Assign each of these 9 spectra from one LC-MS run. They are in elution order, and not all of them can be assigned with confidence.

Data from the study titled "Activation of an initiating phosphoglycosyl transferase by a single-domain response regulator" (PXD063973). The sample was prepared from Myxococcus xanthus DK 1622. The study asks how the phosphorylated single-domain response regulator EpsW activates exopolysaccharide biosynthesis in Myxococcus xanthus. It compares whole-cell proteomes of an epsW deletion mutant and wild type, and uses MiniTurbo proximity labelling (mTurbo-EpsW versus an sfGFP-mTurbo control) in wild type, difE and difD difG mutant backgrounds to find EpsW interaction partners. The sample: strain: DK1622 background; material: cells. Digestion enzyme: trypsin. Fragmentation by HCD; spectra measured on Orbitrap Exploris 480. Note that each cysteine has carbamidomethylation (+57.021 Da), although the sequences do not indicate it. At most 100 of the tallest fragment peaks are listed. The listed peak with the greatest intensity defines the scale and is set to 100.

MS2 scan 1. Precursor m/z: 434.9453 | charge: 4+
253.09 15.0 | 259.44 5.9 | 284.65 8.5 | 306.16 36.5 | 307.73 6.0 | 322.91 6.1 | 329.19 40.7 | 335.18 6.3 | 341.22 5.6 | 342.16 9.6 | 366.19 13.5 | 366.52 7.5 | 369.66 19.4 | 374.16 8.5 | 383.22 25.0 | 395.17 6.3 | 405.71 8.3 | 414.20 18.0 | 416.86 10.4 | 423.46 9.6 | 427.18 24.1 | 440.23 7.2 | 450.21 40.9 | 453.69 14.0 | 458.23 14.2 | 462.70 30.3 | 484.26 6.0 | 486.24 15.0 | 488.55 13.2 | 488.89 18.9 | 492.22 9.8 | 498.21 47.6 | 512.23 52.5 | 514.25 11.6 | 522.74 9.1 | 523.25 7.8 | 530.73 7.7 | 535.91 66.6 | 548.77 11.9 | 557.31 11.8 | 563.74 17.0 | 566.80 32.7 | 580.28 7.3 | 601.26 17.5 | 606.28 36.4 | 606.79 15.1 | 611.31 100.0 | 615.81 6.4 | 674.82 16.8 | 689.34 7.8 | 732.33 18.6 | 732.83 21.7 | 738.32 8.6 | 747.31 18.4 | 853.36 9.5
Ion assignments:
mz,ion
253.09,int. DH
306.16,y5++
366.19,y9+++
383.22,y3+
395.17,int. AADH
450.21,y11+++
488.55,y12+++
488.89,y12+++ isotope
512.23,y13+++
514.25,y4+
535.91,y14+++
548.77,y9++
563.74,b10++
606.28,y10++
611.31,y5+
674.82,y11++
732.33,y12++
732.83,y12++ isotope
Call: MAADHDDRVDPMHAR, 99%
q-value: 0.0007
Specificity: one end was not made by the enzyme

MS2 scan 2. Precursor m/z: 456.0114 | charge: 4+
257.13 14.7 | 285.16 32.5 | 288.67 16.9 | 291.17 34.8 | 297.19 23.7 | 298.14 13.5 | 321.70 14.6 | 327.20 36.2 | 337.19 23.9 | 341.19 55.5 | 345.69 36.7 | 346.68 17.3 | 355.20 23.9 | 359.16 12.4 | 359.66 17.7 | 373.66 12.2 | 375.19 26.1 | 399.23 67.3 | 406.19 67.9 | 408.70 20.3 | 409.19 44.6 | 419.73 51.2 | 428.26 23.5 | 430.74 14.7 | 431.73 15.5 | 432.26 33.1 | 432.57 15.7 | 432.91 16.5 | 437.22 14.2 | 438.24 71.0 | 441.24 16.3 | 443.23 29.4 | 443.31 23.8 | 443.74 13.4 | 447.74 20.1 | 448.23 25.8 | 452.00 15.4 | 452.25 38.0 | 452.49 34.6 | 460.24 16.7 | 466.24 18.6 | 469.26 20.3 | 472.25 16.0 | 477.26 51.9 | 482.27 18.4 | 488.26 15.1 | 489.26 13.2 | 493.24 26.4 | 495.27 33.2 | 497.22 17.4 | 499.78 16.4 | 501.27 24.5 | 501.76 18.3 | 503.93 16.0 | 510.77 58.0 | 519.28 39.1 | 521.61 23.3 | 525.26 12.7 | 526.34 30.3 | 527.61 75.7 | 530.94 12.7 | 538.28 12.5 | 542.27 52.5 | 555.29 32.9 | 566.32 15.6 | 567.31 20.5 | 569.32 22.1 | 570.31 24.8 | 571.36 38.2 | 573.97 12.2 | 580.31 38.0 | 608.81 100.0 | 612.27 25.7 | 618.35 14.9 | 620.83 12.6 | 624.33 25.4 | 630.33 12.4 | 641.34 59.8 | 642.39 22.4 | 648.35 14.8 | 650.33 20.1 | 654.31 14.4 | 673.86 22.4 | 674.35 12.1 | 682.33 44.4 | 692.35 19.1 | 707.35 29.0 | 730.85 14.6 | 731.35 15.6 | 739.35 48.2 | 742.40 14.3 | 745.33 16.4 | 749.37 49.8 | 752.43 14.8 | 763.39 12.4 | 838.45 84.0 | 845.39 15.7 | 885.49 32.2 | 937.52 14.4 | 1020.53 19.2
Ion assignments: none
Call: unidentified

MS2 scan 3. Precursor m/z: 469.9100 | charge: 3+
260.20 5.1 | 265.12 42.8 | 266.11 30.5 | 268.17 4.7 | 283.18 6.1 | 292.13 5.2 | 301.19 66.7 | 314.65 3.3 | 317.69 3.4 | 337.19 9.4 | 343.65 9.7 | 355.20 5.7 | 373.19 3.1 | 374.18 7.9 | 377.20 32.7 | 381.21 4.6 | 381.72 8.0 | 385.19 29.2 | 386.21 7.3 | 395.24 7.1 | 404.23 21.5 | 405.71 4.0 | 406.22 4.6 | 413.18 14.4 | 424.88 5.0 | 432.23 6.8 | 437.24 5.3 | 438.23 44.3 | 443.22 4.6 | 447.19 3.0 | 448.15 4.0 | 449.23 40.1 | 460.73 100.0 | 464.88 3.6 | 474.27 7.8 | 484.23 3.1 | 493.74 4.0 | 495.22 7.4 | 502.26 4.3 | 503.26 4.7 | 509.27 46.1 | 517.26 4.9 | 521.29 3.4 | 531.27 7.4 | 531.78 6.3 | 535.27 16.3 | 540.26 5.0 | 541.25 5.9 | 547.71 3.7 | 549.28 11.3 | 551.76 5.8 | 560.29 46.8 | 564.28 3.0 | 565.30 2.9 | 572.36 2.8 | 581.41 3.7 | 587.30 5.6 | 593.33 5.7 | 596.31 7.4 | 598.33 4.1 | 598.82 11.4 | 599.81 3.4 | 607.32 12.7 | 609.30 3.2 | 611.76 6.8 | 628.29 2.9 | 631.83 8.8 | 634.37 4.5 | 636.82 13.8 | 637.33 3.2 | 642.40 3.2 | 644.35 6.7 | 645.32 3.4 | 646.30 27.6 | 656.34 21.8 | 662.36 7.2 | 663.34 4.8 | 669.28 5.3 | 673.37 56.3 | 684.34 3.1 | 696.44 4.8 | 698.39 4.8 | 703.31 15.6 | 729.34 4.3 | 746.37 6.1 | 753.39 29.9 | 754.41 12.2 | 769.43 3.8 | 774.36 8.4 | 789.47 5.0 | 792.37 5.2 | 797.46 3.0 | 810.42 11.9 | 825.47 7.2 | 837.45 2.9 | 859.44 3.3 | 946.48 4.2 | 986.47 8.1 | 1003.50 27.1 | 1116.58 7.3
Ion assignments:
mz,ion
386.21,y4-H2O+
404.23,y4+
437.24,b9++
493.74,b10-H2O++
502.26,y10++
517.26,y5-H2O+
531.27,b11++
535.27,y5+
549.28,b6+
598.82,y12-NH3++
607.32,y12++
634.37,a7+
644.35,b7-H2O+
645.32,y6-H2O+
646.30,y6-NH3+
662.36,b7+
729.34,y7-NH3+
746.37,y7+
859.44,y8+
946.48,y9+
986.47,b10-H2O+
1003.50,y10+
1116.58,y11+
Call: GHPIGSLT[Dehydrated]QMGTAR, 90%
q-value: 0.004

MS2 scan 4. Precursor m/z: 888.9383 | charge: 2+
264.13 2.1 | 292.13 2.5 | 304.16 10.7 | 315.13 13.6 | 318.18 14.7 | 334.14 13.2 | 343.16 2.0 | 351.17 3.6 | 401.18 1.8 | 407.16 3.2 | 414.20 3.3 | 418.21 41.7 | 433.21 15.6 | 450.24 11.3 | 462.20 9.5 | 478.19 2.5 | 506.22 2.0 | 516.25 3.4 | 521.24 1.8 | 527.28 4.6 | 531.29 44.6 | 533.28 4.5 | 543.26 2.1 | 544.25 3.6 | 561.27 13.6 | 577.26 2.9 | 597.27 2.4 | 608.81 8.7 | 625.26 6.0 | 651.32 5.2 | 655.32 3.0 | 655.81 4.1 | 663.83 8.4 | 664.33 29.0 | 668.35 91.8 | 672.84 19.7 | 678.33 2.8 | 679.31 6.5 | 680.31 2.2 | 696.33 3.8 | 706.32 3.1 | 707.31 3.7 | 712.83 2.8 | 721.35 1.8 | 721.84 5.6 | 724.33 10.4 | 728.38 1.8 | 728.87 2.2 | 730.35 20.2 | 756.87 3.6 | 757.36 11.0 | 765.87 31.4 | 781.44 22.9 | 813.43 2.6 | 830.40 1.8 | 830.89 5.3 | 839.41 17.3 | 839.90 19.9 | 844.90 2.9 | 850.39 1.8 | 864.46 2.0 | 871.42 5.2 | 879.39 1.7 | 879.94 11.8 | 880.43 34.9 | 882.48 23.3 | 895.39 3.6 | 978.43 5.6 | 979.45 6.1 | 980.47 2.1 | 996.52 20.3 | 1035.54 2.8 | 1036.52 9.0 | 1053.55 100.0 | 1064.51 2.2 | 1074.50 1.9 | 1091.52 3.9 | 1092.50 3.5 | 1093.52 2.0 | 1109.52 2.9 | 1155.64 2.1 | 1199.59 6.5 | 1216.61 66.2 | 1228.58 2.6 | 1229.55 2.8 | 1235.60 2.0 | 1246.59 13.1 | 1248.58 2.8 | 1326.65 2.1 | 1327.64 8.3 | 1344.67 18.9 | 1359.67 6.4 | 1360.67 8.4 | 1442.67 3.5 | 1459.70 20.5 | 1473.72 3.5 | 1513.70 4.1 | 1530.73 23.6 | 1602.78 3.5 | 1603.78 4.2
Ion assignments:
mz,ion
264.13,int. QY-CO
292.13,int. QY
304.16,y2+
315.13,int. ADQ
318.18,b3+
334.14,int. FAD
401.18,y3-NH3+
407.16,int. DQY
418.21,y3+
433.21,b4+
462.20,int. FADQ
478.19,int. ADQY
527.28,y9++
531.29,y4+
533.28,a5+
543.26,b5-H2O+
544.25,b5-NH3+
561.27,b5+
608.81,y10++
651.32,y5-NH3+
663.83,y11-H2O++
664.33,y11-NH3++
668.35,y5+
672.84,y11++
696.33,a6+
706.32,b6-H2O+
707.31,b6-NH3+
721.35,y12-H2O++
721.84,y12-NH3++
724.33,b6+
730.35,y12++
756.87,y13-H2O++
757.36,y13-NH3++
765.87,y13++
781.44,y6+
830.40,y14-H2O++
830.89,y14-NH3++
839.41,y14++
839.90,y14++ isotope
879.94,p-H2O++
880.43,p-NH3++
882.48,y7+
895.39,b8+
978.43,b9-H2O+
996.52,y8+
1035.54,y9-H2O+
1036.52,y9-NH3+
1053.55,y9+
1091.52,b10-H2O+
1092.50,b10-NH3+
1109.52,b10+
1199.59,y10-NH3+
1216.61,y10+
1228.58,b11-H2O+
1246.59,b11+
1326.65,y11-H2O+
1327.64,y11-NH3+
1344.67,y11+
1359.67,b12+
1360.67,b12+ isotope
1442.67,y12-NH3+
1459.70,y12+
1473.72,b13+
1513.70,y13-NH3+
1530.73,y13+
Call: VFADQYGNTIHLNER, 99%
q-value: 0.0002
Specificity: one end was not made by the enzyme

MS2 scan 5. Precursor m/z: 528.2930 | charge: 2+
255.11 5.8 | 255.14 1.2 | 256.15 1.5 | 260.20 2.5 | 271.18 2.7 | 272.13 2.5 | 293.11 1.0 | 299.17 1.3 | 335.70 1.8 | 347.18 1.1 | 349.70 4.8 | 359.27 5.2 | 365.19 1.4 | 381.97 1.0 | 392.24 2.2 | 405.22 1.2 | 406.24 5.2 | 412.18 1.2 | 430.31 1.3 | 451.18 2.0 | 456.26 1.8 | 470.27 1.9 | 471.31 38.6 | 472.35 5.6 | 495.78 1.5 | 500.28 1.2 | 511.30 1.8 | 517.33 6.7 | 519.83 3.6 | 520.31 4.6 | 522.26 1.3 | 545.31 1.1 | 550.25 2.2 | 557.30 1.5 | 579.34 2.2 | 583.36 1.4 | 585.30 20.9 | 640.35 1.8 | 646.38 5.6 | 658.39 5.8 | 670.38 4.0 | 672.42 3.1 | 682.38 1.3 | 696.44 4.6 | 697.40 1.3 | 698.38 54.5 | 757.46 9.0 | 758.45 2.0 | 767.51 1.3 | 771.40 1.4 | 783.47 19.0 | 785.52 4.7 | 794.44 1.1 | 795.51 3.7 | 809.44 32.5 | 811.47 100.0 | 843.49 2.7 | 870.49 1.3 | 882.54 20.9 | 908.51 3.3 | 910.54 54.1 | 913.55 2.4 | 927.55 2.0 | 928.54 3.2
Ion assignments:
mz,ion
260.20,y2+
359.27,y3+
405.22,y7++
430.31,y4+
517.33,y5+
646.38,y6+
809.44,y7+
908.51,y8+
Call: FVYESAVLK, 90%
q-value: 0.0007
Specificity: one end was not made by the enzyme

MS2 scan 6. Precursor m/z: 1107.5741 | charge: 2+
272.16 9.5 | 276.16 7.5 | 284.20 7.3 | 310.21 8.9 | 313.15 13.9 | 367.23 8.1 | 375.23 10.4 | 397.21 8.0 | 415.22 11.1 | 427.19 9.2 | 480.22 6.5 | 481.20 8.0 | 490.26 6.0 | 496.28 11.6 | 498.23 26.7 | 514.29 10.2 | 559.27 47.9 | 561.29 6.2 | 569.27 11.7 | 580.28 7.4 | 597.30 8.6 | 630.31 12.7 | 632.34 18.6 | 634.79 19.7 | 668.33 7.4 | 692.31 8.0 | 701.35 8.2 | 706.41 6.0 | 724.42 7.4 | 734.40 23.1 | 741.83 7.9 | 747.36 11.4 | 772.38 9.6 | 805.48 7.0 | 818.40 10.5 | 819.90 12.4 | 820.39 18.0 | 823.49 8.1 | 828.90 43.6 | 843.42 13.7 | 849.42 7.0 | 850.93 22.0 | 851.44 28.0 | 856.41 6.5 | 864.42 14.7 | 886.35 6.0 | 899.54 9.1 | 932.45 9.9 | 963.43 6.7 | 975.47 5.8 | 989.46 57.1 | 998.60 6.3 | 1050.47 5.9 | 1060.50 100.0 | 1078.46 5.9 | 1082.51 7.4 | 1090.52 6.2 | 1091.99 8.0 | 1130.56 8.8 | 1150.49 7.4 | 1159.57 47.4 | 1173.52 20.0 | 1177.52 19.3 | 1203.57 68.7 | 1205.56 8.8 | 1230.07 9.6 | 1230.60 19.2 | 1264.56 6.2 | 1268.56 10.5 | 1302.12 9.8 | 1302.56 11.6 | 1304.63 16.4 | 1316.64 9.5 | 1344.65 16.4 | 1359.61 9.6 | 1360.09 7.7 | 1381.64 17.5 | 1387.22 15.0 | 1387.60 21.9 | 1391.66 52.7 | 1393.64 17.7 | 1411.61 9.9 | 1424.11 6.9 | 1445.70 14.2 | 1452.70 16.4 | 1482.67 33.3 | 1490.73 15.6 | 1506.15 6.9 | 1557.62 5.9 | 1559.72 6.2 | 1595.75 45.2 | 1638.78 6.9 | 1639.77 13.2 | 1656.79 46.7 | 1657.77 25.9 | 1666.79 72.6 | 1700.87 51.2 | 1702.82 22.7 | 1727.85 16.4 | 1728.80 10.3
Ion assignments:
mz,ion
284.20,b3+
367.23,b4-H2O+
496.28,b5-H2O+
514.29,b5+
706.41,b7-H2O+
724.42,b7+
734.40,y7+
805.48,b8-H2O+
823.49,b8+
849.42,y8+
850.93,y17++
1203.57,y12+
1304.63,y13+
1391.66,y14+
1490.73,y15+
1700.87,y17+
Call: LAVTEPLVSTPGAEN[Deamidated]GNAGFLR, 90%
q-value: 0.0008

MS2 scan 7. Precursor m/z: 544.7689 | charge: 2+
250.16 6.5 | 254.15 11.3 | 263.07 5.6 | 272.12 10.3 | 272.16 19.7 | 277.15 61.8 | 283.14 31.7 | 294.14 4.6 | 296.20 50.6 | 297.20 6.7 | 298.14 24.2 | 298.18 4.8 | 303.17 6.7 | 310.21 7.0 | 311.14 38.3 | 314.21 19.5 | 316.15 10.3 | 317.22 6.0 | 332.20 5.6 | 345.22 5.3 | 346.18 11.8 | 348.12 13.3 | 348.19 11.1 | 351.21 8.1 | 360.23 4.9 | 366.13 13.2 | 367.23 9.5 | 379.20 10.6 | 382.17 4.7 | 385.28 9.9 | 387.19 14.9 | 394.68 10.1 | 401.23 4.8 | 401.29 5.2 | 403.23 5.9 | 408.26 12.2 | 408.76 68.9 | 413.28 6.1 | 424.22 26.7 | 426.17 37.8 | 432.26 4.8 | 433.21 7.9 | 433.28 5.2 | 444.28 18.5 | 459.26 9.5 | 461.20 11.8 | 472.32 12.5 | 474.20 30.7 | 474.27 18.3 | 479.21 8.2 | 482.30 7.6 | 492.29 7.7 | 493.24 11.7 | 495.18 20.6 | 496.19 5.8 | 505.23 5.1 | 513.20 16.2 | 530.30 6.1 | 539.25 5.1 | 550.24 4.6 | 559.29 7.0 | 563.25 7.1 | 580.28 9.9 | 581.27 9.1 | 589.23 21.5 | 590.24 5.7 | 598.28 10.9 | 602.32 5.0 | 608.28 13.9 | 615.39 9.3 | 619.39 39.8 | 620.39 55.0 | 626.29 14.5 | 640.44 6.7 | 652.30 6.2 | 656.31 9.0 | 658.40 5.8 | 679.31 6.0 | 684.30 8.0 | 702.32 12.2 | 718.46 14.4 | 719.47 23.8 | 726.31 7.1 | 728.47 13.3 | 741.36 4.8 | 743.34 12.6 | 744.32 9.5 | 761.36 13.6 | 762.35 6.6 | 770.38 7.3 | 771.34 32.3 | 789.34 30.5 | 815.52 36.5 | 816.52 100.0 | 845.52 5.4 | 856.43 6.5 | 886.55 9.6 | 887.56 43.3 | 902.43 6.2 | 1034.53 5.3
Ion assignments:
mz,ion
277.15,b2+
424.22,b3+
684.30,b5-H2O+
702.32,b5+
761.36,a6+
771.34,b6-H2O+
789.34,b6+
902.43,b7+
Call: LYFYDSIAP, 50%

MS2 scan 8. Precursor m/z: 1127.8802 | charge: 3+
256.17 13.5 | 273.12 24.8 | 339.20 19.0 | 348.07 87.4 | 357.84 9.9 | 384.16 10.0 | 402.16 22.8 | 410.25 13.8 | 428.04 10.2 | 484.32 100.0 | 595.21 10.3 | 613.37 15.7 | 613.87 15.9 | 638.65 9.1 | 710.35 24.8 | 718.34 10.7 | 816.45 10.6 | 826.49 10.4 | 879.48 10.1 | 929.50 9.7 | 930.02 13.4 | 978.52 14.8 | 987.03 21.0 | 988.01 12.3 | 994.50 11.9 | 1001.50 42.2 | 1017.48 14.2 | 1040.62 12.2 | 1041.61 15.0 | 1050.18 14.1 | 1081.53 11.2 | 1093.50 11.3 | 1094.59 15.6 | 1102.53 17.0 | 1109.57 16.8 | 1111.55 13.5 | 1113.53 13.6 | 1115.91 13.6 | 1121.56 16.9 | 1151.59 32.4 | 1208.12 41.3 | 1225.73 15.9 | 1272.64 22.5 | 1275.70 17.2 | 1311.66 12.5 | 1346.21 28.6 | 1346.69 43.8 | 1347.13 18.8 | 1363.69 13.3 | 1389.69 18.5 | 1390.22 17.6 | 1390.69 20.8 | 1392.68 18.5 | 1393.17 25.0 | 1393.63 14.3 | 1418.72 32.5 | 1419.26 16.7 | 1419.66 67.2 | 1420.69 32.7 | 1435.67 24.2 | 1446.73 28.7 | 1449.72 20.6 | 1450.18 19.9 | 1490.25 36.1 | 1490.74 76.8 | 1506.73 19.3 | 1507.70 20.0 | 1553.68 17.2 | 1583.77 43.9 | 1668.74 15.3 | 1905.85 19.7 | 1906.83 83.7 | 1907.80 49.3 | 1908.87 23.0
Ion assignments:
mz,ion
273.12,b3+
384.16,b4-H2O+
402.16,b4+
484.32,y4+
613.37,y11++
613.87,y11++ isotope
826.49,y7+
929.50,y16++
978.52,y17-NH3++
987.03,y17++
1040.62,y9+
1121.56,p-H2O+++
1151.59,y20++
1208.12,y21++
1225.73,y11+
1272.64,y22++
1389.69,y24++
1446.73,y26++
1490.25,y27++
1490.74,y27++ isotope
Call: SQGESGGSFELDDVDQELFDGKTINLDPIVR via the M+1 peak, 90%
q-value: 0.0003

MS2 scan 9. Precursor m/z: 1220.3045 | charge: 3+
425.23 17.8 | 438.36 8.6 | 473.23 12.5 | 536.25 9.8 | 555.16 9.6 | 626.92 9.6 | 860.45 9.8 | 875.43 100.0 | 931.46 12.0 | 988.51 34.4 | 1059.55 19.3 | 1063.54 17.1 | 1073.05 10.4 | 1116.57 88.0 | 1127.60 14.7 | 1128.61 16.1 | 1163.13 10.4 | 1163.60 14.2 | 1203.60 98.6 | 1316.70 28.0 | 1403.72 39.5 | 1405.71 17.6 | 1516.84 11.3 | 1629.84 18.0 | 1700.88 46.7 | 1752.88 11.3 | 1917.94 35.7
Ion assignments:
mz,ion
473.23,b4+
536.25,y4+
875.43,y7+
988.51,y8+
1059.55,y9+
1063.54,b20-NH3++
1116.57,y10+
1127.60,y22-NH3++
1128.61,b21++
1163.60,b22-NH3++
1203.60,y11+
1316.70,y12+
1403.72,y13+
1629.84,b15+
1700.88,b16+
Call: TEIETPVVEKFDIGAAPIMTLSLSGALPIEEMTR, 90%
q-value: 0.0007
Specificity: one end was not made by the enzyme